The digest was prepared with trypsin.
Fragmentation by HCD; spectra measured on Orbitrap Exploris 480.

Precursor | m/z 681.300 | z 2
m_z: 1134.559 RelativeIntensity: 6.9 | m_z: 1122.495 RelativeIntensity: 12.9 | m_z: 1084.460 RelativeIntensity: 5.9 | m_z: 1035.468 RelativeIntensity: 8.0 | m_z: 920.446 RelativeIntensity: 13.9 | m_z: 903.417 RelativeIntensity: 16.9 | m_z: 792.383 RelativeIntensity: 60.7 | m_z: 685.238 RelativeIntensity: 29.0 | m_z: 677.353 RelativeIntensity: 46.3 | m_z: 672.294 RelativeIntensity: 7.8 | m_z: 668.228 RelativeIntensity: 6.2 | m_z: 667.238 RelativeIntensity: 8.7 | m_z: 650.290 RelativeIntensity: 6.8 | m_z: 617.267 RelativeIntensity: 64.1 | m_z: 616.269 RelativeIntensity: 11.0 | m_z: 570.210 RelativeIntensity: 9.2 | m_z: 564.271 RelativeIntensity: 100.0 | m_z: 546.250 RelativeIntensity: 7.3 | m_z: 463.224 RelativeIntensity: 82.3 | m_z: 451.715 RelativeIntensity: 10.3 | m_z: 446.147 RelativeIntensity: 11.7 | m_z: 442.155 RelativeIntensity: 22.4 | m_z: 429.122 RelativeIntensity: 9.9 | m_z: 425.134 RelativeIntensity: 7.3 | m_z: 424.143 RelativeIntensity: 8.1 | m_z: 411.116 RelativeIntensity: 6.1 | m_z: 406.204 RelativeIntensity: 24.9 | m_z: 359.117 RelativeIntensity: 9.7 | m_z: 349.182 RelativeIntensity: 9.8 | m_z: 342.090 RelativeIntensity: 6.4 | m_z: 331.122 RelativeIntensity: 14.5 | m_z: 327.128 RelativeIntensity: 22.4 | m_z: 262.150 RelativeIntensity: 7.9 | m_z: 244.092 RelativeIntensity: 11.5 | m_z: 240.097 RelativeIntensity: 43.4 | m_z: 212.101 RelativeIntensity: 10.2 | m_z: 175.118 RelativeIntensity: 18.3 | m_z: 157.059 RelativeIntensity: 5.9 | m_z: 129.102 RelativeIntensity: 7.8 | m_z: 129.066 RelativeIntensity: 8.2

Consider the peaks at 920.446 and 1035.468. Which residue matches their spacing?
The interval measures 115.022 and matches aspartate (D), residue mass 115.027.

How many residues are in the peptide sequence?
Residue count: 13.

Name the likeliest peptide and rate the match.
1. [-17.0265]-QQSDQDLTGGSSR (confidence 0.99)

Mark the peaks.
mz,ion
175.118,y1+
212.101,a2+
240.097,b2+
244.092,internal-DQ
262.150,y2+
327.128,b3+
331.122,internal-QSD
349.182,y3+
359.117,internal-DQD
406.204,y4+
424.143,b4-H2O+
442.155,b4+
446.147,internal-SDQD
451.715,y9-H2O++
463.224,y5+
564.271,y6+
570.210,b5+
617.267,y12-NH3++
672.294,prec-H2O++
677.353,y7+
685.238,b6+
792.383,y8+
903.417,y9-NH3+
920.446,y9+
1035.468,y10+
1122.495,y11+